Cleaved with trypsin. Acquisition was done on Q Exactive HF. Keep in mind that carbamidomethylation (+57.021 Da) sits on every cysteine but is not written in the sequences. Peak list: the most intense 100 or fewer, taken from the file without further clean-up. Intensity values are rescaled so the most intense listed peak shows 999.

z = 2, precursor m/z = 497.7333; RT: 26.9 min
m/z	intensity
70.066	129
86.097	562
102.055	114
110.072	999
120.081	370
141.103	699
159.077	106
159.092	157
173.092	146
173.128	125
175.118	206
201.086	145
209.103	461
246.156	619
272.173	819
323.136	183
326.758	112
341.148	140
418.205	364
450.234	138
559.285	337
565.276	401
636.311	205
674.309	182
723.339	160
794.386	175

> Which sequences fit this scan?
EAASAFGDAR (very strong, 99%)

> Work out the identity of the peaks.
y_2 (246.16), y_5 (565.28), immonium F (120.08), y_4 (418.21), y_1 (175.12), y_6 (636.31), y_8 (794.39), y_7 (723.34), a_2 (173.09), b_2 (201.09), b_4-H2O (341.15), a_1 (102.06)

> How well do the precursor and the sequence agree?
m/z calculated: 497.7331. Resulting error: +0.5 ppm.